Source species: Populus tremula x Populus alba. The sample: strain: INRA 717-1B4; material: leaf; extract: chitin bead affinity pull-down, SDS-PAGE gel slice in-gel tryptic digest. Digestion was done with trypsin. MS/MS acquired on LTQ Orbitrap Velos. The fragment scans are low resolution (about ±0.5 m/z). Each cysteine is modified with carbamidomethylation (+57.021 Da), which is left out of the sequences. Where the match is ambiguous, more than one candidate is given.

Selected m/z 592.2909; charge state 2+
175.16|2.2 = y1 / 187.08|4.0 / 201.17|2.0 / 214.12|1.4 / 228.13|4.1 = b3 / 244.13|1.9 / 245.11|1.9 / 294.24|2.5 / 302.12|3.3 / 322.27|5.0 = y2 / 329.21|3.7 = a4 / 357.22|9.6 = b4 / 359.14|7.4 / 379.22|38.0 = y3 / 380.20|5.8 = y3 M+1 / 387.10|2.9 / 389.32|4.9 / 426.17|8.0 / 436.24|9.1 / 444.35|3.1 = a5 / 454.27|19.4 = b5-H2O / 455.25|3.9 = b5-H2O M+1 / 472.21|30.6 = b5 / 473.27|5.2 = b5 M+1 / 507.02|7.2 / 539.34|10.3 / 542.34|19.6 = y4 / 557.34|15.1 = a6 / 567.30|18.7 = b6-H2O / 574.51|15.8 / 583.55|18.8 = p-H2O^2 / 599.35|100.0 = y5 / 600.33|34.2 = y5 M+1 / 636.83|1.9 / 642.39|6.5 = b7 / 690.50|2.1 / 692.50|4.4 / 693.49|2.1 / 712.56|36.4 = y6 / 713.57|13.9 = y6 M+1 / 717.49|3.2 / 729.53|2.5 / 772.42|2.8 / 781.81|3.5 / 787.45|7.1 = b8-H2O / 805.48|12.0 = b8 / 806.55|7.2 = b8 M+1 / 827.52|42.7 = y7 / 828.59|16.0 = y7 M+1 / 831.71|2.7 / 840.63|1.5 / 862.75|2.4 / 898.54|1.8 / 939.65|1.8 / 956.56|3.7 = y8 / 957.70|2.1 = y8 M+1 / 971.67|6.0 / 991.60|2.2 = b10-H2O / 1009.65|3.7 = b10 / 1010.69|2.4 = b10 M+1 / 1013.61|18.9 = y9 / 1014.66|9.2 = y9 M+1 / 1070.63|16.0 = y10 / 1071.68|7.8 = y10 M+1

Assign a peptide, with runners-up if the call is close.
LGGEDIGYGFR
Est. probability: 0.99

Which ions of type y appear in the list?
y1, y2, y3, y4, y5, y6, y7, y8, y9 and y10.

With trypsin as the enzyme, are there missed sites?
No.

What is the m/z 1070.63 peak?
The ion at m/z 1070.63 is y10, corresponding to the last 10 residues (GGEDIGYGFR), charge 1+.